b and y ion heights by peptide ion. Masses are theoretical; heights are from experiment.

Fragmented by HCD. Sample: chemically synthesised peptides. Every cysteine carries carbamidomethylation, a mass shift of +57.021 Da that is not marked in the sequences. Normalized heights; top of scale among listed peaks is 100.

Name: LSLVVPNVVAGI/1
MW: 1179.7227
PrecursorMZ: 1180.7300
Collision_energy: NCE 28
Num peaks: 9
314.207 3 b3
413.276 7 b4
512.344 12 b5
669.393 100 y7
723.440 6 b7
768.461 13 y8
822.508 14 b8
921.577 8 b9
992.614 8 b10

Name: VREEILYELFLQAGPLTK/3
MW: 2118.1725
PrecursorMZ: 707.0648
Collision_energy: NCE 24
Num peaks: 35
147.113 10 y1
248.160 25 y2
357.711 8 y7 2+
361.245 2 y3
414.253 13 y8 2+
452.250 8 b7 2+
458.297 65 y4
487.787 12 y9 2+
514.262 2 b4
515.319 100 y5
516.772 48 b8 2+
544.329 7 y10 2+
573.314 48 b9 2+
586.356 70 y6
608.850 2 y11 2+
627.346 11 b5
646.848 41 b10 2+
690.382 4 y12 2+
703.390 15 b11 2+
714.414 84 y7
740.430 30 b6
767.419 10 b12 2+
802.938 23 b13 2+
827.499 61 y8
831.448 7 b14 2+
903.493 18 b7
936.517 2 b16 2+
974.567 44 y9
987.041 2 b17 2+
1032.536 60 b8
1087.651 10 y10
1145.620 49 b9
1216.694 5 y11
1292.688 28 b10
1405.773 8 b11

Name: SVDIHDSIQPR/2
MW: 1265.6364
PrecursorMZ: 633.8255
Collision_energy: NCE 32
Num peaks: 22
175.119 6 y1
187.108 22 b2
272.172 21 y2
302.135 73 b3
400.230 12 y3
415.219 5 b4
426.720 100 y7 2+
483.262 31 y8 2+
498.243 1 b9 2+
513.314 9 y4
540.775 37 y9 2+
552.278 10 b5
590.309 5 y10 2+
600.346 57 y5
667.305 7 b6
715.373 97 y6
754.337 4 b7
852.432 98 y7
867.421 3 b8
965.516 12 y8
995.479 5 b9
1080.543 27 y9

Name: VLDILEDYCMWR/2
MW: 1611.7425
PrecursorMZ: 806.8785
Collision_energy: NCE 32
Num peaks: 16
175.119 18 y1
213.160 34 b2
328.187 100 b3
361.198 9 y2
441.271 15 b4
492.239 7 y3
554.355 2 b5
652.269 14 y4
798.424 2 b7
815.333 45 y5
930.360 35 y6
1059.402 65 y7
1172.486 68 y8
1285.570 15 y9
1400.597 36 y10
1513.681 2 y11

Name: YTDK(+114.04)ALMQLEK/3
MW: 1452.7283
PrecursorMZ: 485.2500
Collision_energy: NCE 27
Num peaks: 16
147.113 22 y1
265.118 17 b2
276.155 14 y2
324.673 4 y5 2+
347.164 9 b5 2+
380.145 4 b3
389.239 30 y3
517.298 38 y4
537.802 12 y8 2+
595.316 12 y9 2+
645.840 10 y10 2+
648.339 100 y5
693.320 35 b5
761.423 34 y6
806.404 22 b6
832.460 25 y7

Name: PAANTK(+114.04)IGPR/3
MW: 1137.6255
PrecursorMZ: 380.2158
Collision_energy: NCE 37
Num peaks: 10
169.097 32 b2
175.119 35 y1
240.134 23 b3
272.172 13 y2
329.193 98 y3
354.177 17 b4
442.277 100 y4
455.225 11 b5
684.415 5 y5
785.463 3 y6

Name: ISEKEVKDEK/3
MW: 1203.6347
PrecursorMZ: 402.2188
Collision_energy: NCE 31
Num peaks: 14
147.113 13 y1
201.123 6 b2
276.155 40 y2
309.676 5 y5 2+
391.182 13 y3
438.245 28 y7 2+
465.251 8 b8 2+
502.767 7 y8 2+
519.277 14 y4
546.283 100 y9 2+
587.304 3 b5
618.346 14 y5
747.388 22 y6
875.483 14 y7